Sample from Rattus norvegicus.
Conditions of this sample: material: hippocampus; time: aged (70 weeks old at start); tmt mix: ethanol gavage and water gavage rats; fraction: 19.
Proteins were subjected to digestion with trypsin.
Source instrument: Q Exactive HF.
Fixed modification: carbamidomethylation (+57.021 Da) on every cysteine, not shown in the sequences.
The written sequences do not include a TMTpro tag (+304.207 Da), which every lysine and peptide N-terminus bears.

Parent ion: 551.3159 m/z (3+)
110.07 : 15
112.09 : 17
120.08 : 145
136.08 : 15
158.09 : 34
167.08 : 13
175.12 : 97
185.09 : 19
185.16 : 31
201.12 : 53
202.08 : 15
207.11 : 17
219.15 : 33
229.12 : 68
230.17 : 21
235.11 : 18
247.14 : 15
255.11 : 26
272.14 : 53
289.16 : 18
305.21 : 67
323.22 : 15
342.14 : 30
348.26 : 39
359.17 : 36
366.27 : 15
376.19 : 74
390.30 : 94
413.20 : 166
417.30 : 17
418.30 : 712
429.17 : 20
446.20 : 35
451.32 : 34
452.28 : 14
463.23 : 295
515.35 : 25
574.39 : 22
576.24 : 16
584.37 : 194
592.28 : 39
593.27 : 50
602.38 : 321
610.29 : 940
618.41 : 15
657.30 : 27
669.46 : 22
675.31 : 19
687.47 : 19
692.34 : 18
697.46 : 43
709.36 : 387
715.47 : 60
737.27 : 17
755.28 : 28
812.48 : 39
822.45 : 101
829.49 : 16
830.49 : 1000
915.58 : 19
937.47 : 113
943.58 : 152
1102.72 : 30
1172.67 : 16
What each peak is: 175.12: y1, 289.16: y2, 376.19: y3, 463.23: y4, 610.29: y5, 709.36: y6, 822.45: y7, 937.47: y8, 418.30: b1, 515.35: b2, 602.38: b3, 715.47: b4, 830.49: b5, 943.58: b6, 158.09: y1-NH3, 272.14: y2-NH3, 359.17: y3-NH3, 446.20: y4-NH3, 592.28: y5-H2O, 593.27: y5-NH3, 692.34: y6-NH3, 584.37: b3-H2O, 697.46: b4-H2O, 812.48: b5-H2O, 390.30: a1, 574.39: a3, 687.47: a4, 915.58: a6, 167.08: internal PS-H2O, 185.09: internal PS, 201.12: internal SL, 202.08: internal SN, 207.11: internal FS-CO, 219.15: internal VF-CO, 229.12: internal LD, 235.11: internal FS, 247.14: internal VF, 413.20: internal PSLD, 112.09: immonium R-NH3, 120.08: immonium F, 305.21: cleaved tag
Candidate: LPSLDLVFSSNR
Reliability: very high, 99%
Elemental formula: C68[13C]7H123N17[15N]2O22
Mass error: -0.4 ppm
Cleavages seen: 11 of 11
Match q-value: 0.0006